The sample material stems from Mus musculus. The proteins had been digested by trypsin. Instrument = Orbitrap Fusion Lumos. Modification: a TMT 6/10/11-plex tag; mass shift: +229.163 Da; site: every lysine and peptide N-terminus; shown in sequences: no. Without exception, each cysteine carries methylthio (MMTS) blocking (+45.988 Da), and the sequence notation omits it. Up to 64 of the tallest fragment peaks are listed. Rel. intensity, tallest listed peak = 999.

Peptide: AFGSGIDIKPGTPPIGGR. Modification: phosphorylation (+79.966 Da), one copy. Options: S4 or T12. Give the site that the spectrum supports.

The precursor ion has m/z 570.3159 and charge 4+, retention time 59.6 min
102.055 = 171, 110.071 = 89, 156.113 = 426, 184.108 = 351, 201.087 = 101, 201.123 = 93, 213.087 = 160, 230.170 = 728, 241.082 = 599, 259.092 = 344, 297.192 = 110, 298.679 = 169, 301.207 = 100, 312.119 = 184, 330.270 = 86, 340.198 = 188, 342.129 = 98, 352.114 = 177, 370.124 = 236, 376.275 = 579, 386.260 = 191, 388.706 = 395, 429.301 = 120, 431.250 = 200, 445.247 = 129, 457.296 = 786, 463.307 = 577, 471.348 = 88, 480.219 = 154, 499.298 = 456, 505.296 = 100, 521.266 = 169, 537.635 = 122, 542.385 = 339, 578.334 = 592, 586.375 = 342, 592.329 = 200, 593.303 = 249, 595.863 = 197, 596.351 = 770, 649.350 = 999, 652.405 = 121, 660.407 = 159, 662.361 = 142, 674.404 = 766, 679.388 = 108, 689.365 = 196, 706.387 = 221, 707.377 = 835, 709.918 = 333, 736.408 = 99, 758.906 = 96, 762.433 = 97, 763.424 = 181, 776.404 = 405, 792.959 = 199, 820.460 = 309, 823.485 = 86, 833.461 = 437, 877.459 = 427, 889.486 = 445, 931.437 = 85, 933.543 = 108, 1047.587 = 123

T12 is the site: AFGSGIDIKPGT(ph)PPIGGR. The ions b5 at 649.350, b9++ at 674.404 and b7 at 877.459 fit T12 and not S4.

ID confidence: secure
Fragment annotation:
- 649.35: b5
- 596.35: y6
- 674.40: b9++
- 230.17: intact tag
- 499.30: y5
- 833.46: y9-H3PO4
- 877.46: b7
- 586.38: internal DIK
- 709.92: y12-H3PO4++
- 592.33: b4
- 792.96: b12-H3PO4++
- 595.86: y10-H3PO4++
- 340.20: y7-H3PO4++
- 298.68: y6++
- 652.41: y11-H3PO4++
- 679.39: y7-H3PO4
- 505.30: b3
- 301.21: b1
- 736.41: y8-H3PO4
- 762.43: b6
- 758.91: y12++
- 931.44: y9